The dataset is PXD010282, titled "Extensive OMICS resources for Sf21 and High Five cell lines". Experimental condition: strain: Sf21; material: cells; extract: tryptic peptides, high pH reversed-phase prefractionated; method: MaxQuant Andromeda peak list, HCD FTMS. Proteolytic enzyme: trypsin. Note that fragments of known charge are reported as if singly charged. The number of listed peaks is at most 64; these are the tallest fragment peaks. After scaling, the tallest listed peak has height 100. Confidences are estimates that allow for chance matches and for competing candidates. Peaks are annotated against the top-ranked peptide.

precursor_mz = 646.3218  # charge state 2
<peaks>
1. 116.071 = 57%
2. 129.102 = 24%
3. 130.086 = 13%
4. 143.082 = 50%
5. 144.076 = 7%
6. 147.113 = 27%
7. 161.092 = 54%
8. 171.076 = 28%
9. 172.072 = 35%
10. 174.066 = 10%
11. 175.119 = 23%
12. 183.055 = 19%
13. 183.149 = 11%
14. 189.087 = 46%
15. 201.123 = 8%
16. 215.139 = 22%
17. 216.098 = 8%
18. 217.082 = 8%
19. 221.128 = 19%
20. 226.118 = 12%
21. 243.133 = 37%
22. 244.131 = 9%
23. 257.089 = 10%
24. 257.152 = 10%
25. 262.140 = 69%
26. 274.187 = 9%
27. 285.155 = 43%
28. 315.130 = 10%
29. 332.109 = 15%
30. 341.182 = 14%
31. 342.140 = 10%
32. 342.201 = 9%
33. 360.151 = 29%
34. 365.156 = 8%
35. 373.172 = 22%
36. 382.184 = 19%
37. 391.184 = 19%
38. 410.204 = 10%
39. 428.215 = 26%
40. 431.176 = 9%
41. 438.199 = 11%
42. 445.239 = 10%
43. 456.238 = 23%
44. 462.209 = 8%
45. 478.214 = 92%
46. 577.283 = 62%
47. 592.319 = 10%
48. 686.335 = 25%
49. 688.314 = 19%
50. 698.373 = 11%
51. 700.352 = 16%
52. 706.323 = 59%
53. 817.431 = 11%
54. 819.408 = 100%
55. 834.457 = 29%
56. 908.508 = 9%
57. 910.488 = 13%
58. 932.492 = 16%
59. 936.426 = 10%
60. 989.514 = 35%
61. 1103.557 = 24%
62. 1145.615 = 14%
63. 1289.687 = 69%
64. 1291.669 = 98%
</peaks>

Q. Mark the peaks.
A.
819.408: y7+
478.214: y4+
262.140: y2+
577.283: y5+
706.323: y6+
161.092: a2+
189.087: b2+
285.155: internal NGL
243.133: internal LE
172.072: internal NG
989.514: y9+
360.151: b4+
171.076: b2-H2O+
147.113: y1+
129.102: y1-H2O+
1103.557: y10+
373.172: y3-H2O+
215.139: internal LE-CO
688.314: y6-H2O+
391.184: y3+
932.492: y8+
332.109: internal SED
130.086: y1-NH3+
342.140: b4-H2O+
410.204: y7++
244.131: y2-H2O+
342.201: internal LEV
431.176: internal VSED
216.098: internal TN
217.082: internal SE
144.076: internal NG-CO

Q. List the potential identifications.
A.
1) STNGLLEVSEDK, 99%

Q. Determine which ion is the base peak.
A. The ion observed at m/z 819.408 is y7+. It represents the last 7 residues (LEVSEDK), charge 1+.